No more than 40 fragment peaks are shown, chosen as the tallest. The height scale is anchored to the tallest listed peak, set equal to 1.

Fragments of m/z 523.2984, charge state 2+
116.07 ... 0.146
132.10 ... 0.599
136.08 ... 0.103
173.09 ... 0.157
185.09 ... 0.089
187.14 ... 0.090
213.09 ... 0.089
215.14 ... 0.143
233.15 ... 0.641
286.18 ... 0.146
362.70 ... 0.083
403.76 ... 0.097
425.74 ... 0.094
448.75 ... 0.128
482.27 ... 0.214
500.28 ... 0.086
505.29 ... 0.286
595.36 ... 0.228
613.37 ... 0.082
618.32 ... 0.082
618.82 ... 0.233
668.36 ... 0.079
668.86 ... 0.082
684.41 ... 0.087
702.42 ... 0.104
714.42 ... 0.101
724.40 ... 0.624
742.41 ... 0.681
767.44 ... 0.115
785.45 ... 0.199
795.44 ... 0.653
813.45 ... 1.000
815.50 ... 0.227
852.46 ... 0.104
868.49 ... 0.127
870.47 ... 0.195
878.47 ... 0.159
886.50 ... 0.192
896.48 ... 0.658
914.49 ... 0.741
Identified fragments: y1 = 132.10, int(AT) = 173.09, b2-H2O = 213.09, y2-H2O = 215.14, y2 = 233.15, y3-H2O = 286.18, b6-H2O++ = 362.70, b8-H2O++ = 448.75, b4-H2O = 482.27, b4 = 500.28, b5-H2O = 595.36, b5 = 613.37, y6-H2O = 684.41, y6 = 702.42, a6 = 714.42, b6-H2O = 724.40, b6 = 742.41, a7 = 785.45, b7-H2O = 795.44, b7 = 813.45, y7 = 815.50, a8 = 886.50, b8-H2O = 896.48, b8 = 914.49
ID: ETIRLEATL
Confidence: 0.99
PTMs: none
Theoretical neutral mass: 1044.5815 Da
Precursor mass error: +0.7 ppm
Bonds covered: 7 of 8
Order taken from the database: E1-T2

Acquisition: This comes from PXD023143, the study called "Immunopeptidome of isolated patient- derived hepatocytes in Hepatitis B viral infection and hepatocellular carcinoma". The sample was obtained from Homo sapiens. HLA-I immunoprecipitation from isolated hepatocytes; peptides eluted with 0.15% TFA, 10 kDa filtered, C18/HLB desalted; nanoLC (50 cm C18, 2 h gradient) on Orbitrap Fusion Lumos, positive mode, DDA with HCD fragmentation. Experimental condition: extract: HLA-I bound peptides (immunoprecipitation). No enzymatic digestion preceded the measurement of these peptides. Mass spectrometer: Orbitrap Fusion Lumos. Fragmentation method: HCD.